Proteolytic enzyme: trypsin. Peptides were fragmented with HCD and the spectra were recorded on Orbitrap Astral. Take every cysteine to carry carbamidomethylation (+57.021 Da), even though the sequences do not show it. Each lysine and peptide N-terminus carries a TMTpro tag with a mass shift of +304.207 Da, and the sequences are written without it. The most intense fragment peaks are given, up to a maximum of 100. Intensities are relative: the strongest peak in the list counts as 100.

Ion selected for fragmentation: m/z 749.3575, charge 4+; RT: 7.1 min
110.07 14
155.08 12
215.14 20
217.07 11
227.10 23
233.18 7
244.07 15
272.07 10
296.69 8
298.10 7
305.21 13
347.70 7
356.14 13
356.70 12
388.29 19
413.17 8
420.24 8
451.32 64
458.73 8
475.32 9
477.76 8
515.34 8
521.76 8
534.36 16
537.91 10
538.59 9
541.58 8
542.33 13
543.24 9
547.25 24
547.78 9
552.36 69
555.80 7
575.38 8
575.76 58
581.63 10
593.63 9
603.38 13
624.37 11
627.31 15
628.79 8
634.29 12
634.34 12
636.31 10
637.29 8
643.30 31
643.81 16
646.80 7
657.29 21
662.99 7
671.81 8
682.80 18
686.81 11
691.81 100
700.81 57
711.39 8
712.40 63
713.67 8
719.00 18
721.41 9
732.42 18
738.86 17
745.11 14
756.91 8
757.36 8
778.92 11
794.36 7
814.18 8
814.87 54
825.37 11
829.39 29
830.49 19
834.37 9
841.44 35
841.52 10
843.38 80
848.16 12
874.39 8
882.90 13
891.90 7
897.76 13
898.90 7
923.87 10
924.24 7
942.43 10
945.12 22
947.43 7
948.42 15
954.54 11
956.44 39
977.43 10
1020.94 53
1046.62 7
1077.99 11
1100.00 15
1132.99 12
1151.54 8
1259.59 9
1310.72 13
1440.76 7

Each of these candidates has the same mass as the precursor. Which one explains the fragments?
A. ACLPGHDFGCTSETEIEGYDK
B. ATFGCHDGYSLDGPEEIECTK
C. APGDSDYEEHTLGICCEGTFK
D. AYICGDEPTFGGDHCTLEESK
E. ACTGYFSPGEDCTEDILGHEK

B: ATFGCHDGYSLDGPEEIECTK.

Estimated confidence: 99%
Identified fragments: imm(H) at 110.07, GP internal at 155.08, PE internal at 227.10, intact tag at 305.21, y3-H2O++ at 347.70, PEE internal at 356.14, y3++ at 356.70, GPEE internal at 413.17, y1 at 451.32, y5++ at 477.76, y2-H2O at 534.36, b7++ at 547.25, y2 at 552.36, b8++ at 575.76, b3 at 624.37, b9++ at 657.29, b10-H2O++ at 691.81, b10++ at 700.81, y3 at 712.40, p-NH3++++ at 745.11, b11++ at 757.36, b12++ at 814.87, b13-H2O++ at 834.37, y4 at 841.44, b13++ at 843.38, b14-H2O++ at 882.90, b14++ at 891.90, b15-H2O++ at 947.43, y5 at 954.54, b15++ at 956.44, b16++ at 1020.94, b18-H2O++ at 1132.99